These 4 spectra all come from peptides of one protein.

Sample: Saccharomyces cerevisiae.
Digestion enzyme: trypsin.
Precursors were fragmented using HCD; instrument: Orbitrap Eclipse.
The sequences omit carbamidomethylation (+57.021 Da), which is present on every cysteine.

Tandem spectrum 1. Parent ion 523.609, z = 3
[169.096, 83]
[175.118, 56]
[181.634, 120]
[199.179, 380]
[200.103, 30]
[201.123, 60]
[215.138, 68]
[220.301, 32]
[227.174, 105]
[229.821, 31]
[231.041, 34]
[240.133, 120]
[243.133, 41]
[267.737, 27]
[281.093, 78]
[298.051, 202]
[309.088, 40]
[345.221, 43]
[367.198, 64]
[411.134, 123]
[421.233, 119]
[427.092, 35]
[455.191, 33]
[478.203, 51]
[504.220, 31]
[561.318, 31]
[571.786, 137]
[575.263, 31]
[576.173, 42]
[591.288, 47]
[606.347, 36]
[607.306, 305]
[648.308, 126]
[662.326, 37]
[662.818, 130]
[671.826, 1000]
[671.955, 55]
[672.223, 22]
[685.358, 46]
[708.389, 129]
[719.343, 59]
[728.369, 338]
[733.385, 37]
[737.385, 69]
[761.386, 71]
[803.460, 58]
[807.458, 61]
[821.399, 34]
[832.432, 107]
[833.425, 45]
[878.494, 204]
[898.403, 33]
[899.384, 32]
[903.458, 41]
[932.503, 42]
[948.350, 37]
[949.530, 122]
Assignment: IIEAWDRPNEGIR
Estimated confidence: almost certain
Assignments:
| m/z | ion |
|---|---|
| 175.118 | y1 |
| 345.221 | y3 |
| 685.358 | y6 |
| 421.233 | y7++ |
| 571.786 | y9++ |
| 607.306 | y10++ |
| 671.826 | y11++ |
| 227.174 | b2 |
| 662.818 | y11-H2O++ |
| 199.179 | a2 |
| 215.138 | int(IE-CO) |
| 243.133 | int(IE) |

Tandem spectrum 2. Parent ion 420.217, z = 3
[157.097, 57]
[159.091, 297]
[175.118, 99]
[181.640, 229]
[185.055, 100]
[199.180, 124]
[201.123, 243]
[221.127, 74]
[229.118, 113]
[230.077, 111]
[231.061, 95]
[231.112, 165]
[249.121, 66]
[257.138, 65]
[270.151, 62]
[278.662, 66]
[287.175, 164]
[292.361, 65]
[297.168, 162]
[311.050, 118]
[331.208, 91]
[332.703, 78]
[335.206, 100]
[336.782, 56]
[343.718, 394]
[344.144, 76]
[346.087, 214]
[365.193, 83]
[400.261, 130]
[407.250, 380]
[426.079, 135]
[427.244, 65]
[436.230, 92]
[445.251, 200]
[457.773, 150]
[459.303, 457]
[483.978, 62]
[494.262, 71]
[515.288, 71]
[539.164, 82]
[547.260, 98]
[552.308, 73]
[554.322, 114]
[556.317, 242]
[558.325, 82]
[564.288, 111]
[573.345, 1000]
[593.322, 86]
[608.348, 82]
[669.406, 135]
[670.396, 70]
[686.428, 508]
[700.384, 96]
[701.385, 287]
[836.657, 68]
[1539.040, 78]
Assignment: NDDDIINGVRK
Estimated confidence: almost certain
Assignments:
| m/z | ion |
|---|---|
| 459.303 | y4 |
| 573.345 | y5 |
| 287.175 | y5++ |
| 686.428 | y6 |
| 343.718 | y6++ |
| 400.261 | y7++ |
| 457.773 | y8++ |
| 515.288 | y9++ |
| 230.077 | b2 |
| 556.317 | y5-NH3 |
| 278.662 | y5-NH3++ |
| 669.406 | y6-NH3 |
| 335.206 | y6-NH3++ |
| 564.288 | y10-NH3++ |
| 157.097 | int(GV) |
| 201.123 | int(DI-CO) |
| 229.118 | int(DI) |
| 231.061 | int(DD) |
| 344.144 | int(DDI) |
| 346.087 | int(DDD) |
| 427.244 | int(NGVR) |

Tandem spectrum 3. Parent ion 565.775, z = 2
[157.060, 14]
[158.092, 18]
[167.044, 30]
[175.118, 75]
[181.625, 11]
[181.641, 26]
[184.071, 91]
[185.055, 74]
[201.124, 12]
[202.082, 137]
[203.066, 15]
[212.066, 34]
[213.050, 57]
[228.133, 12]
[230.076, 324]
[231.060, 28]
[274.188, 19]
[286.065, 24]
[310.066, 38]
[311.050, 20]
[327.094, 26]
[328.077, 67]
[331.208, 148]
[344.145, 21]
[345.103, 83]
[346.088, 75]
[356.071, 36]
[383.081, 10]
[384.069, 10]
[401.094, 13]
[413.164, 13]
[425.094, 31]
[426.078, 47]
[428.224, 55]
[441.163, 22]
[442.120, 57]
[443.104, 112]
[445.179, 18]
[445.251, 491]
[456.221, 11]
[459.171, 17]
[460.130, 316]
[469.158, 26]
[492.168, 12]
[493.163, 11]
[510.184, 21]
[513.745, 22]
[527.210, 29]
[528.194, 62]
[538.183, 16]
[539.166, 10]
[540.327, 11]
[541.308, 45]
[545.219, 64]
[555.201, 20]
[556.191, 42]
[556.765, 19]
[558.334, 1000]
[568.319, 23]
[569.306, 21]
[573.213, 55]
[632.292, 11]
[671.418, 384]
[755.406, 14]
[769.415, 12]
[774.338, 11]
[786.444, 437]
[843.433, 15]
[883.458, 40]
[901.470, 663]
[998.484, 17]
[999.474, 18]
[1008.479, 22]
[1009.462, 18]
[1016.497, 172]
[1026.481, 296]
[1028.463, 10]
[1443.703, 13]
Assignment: NDDDIINGVR
Estimated confidence: almost certain
Assignments:
| m/z | ion |
|---|---|
| 175.118 | y1 |
| 274.188 | y2 |
| 331.208 | y3 |
| 445.251 | y4 |
| 558.334 | y5 |
| 671.418 | y6 |
| 786.444 | y7 |
| 901.470 | y8 |
| 1016.497 | y9 |
| 230.076 | b2 |
| 345.103 | b3 |
| 460.130 | b4 |
| 573.213 | b5 |
| 158.092 | y1-NH3 |
| 428.224 | y4-NH3 |
| 541.308 | y5-NH3 |
| 769.415 | y7-NH3 |
| 883.458 | y8-H2O |
| 998.484 | y9-H2O |
| 999.474 | y9-NH3 |
| 212.066 | b2-H2O |
| 213.050 | b2-NH3 |
| 327.094 | b3-H2O |
| 328.077 | b3-NH3 |
| 442.120 | b4-H2O |
| 443.104 | b4-NH3 |
| 555.201 | b5-H2O |
| 556.191 | b5-NH3 |
| 202.082 | a2 |
| 545.219 | a5 |
| 556.765 | precursor-H2O++ |
| 203.066 | int(DD-CO) |
| 228.133 | int(IN) |
| 231.060 | int(DD) |
| 344.145 | int(DDI) |
| 346.088 | int(DDD) |
| 459.171 | int(DDDI) |

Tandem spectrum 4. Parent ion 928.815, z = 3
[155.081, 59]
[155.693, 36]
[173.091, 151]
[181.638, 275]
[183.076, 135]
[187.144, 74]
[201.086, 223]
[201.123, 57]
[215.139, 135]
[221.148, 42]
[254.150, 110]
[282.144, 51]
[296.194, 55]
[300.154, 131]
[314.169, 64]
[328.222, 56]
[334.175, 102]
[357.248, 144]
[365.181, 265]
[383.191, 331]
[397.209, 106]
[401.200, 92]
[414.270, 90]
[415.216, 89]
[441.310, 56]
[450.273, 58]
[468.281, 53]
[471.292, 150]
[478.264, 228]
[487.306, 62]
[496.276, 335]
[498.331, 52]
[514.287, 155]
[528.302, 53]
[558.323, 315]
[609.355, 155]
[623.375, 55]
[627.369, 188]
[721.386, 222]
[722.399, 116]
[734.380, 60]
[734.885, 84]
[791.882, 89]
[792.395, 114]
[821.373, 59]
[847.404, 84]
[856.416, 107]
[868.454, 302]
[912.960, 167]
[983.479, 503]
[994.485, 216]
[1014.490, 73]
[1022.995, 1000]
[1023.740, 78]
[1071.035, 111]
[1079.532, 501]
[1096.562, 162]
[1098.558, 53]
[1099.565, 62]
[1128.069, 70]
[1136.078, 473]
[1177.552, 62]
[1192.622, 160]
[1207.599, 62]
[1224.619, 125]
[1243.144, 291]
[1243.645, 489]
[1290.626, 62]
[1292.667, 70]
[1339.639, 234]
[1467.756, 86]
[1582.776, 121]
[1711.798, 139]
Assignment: EAVTLLLGYLEDKDQLDFYSGGPLK
Estimated confidence: almost certain
Assignments:
| m/z | ion |
|---|---|
| 357.248 | y3 |
| 414.270 | y4 |
| 471.292 | y5 |
| 558.323 | y6 |
| 721.386 | y7 |
| 868.454 | y8 |
| 983.479 | y9 |
| 1096.562 | y10 |
| 1224.619 | y11 |
| 1339.639 | y12 |
| 1467.756 | y13 |
| 734.380 | y13++ |
| 1582.776 | y14 |
| 791.882 | y14++ |
| 1711.798 | y15 |
| 856.416 | y15++ |
| 912.960 | y16++ |
| 994.485 | y17++ |
| 1022.995 | y18++ |
| 1079.532 | y19++ |
| 1136.078 | y20++ |
| 1192.622 | y21++ |
| 1243.144 | y22++ |
| 1292.667 | y23++ |
| 201.086 | b2 |
| 300.154 | b3 |
| 401.200 | b4 |
| 514.287 | b5 |
| 627.369 | b6 |
| 1207.599 | y11-NH3 |
| 847.404 | y15-H2O++ |
| 1014.490 | y18-NH3++ |
| 1071.035 | y19-NH3++ |
| 183.076 | b2-H2O |
| 282.144 | b3-H2O |
| 383.191 | b4-H2O |
| 496.276 | b5-H2O |
| 609.355 | b6-H2O |
| 173.091 | a2 |
| 155.081 | int(GP) |
| 187.144 | int(TL-CO) |
| 201.123 | int(VT) |
| 215.139 | int(TL) |
| 328.222 | int(TLL) |
| 334.175 | int(LGY) |
| 734.885 | y13++ isotope |
| 1243.645 | y22++ isotope |

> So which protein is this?
Vacuolar protein 8 (VAC8, P39968).

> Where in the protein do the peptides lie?
EAVTLLLGYLEDKDQLDFYSGGPLK (26-50), IIEAWDRPNEGIR (454-466), NDDDIINGVR (505-514), NDDDIINGVRK (505-515).

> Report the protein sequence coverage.
8% of the protein: 49 of 578 residues.